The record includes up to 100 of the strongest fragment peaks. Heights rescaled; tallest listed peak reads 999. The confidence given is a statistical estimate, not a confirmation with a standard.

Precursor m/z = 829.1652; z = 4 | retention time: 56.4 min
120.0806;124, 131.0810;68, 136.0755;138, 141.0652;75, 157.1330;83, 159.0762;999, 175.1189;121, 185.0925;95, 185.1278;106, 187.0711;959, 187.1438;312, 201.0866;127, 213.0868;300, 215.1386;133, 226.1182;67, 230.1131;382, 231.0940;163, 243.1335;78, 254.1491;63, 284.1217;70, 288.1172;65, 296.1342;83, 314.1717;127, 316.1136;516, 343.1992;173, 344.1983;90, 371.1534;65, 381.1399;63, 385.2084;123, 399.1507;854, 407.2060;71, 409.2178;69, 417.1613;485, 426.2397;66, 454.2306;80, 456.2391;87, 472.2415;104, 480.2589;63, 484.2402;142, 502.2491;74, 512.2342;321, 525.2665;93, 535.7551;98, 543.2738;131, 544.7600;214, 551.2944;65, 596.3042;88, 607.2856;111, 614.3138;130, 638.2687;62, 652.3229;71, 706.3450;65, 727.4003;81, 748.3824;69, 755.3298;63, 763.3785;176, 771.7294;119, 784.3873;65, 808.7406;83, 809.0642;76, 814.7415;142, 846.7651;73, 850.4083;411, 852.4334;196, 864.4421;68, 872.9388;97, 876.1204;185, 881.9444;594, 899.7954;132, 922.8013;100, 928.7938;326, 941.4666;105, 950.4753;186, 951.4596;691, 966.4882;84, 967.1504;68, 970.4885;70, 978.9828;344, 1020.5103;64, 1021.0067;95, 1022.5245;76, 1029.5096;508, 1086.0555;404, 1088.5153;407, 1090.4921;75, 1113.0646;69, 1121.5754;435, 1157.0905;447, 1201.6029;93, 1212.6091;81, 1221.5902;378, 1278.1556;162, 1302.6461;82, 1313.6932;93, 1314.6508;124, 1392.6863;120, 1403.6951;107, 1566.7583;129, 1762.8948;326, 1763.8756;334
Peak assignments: y1 +R (175.1189), y3 +TM (407.2060), y5 +AE (607.2856), y6 +V (706.3450), y7 +G (763.3785), y8 +S (850.4083), y9 +T (951.4596), y10 +H (1088.5153), y10++ (544.7600), y11 +L (1201.6029), y12 +T (1302.6461), y13 +T (1403.6951), y14 +Y (1566.7583), y16 +PV (1762.8948), y16++ (881.9444), y17++ +H (950.4753), y18++ +G (978.9828), y19++ +T (1029.5096), y20++ +L (1086.0555), y21++ +A (1121.5754), y22++ +A (1157.0905), y22+++ (771.7294), y23++ +E (1221.5902), y23+++ (814.7415), y24++ +L (1278.1556), y24+++ (852.4334), y25+++ +A (876.1204), y26+++ +A (899.7954), y27++ +S (1392.6863), y27+++ (928.7938), y28+++ +I (966.4882), b2 +DA (187.0711), b3 +E (316.1136), b4 +T (417.1613), y10-H2O++ (535.7551), y16-H2O++ (872.9388), y17-H2O++ (941.4666), y19-H2O++ (1020.5103), y19-NH3++ (1021.0067), y21-NH3++ (1113.0646), y23-H2O++ (1212.6091), b4-H2O (399.1507), b5-H2O (512.2342), a2 (159.0762), a3 (288.1172), int. AL-CO (157.1330), int. AL (185.1278), int. TI-CO (187.1438), int. AE (201.0866), int. TI (215.1386), int. SAA (230.1131), int. LE (243.1335), int. TGH (296.1342), int. ALE (314.1717), int. ISAA (343.1992), int. AALE (385.2084), int. LTGH (409.2178), Y immonium (136.0755)
Match: DAETISAALEAALTGHPVYTTLHTSGVAETMR (confidence 0.99)
Modified residues: none
Calculated monoisotopic mass: 3312.6296 Da
Precursor mass error: +0.6 ppm
Explained intensity: 78%
Backbone bonds with an ion: 27 of 31
From protein: DotB (dotB, Q5ZS43)
Species: Legionella pneumophila

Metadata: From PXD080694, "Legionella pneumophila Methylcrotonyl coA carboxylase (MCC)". Organisms in this study: Legionella pneumophila subsp. pneumophila and Legionella pneumophila subsp. pneumophila str. Philadelphia 1. StrepXT affinity purification, SDS-PAGE, gel band excision, digestion, LC-MS/MS on Orbitrap Exploris 240. Sample conditions: strain: Philadelphia 1 (ATCC 33152); extract: StrepXT affinity purification, SDS-PAGE gel band. Proteolytic enzyme: trypsin. Instrument used: Orbitrap Exploris 240.